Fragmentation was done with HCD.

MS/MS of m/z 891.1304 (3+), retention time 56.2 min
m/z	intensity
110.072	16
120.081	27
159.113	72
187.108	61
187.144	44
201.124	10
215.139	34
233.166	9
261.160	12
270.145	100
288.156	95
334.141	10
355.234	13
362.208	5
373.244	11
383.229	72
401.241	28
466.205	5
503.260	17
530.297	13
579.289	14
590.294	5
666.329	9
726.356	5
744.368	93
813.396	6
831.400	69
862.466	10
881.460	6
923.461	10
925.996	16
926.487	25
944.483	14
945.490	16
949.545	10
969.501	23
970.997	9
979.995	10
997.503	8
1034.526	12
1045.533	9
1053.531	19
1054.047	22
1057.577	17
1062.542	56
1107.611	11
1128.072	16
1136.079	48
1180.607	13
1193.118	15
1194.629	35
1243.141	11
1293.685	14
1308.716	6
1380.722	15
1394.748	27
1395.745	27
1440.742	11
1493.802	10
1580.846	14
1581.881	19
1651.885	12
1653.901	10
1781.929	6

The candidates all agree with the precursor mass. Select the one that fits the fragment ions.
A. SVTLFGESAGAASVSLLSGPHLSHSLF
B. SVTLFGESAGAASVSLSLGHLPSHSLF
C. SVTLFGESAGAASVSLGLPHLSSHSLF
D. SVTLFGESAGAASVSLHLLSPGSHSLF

Option D: SVTLFGESAGAASVSLHLLSPGSHSLF. Number of matched b and y ions: 15 for A, 16 for B, 15 for C and 19 for D.

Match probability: 99%
Fragment annotation:
503.26 → y4
590.29 → y5
744.37 → y7
831.40 → y8
944.48 → y9
1057.58 → y10
1194.63 → y11
1394.75 → y13
1493.80 → y14
1580.85 → y15
1651.89 → y16
926.00 → y19++
969.50 → y20++
1062.54 → y22++
1136.08 → y23++
1243.14 → y25++
187.11 → b2
288.16 → b3
401.24 → b4
261.16 → y2-H2O
726.36 → y7-H2O
813.40 → y8-H2O
1053.53 → y22-H2O++
270.15 → b3-H2O
383.23 → b4-H2O
530.30 → b5-H2O
159.11 → a2
373.24 → a4
187.14 → internal-TL-CO
201.12 → internal-VT
215.14 → internal-TL
334.14 → internal-FGE
362.21 → internal-TLF
466.21 → internal-PGSHS
579.29 → internal-PGSHSL
110.07 → immonium H
120.08 → immonium F
945.49 → y9 isotope
1395.75 → y13 isotope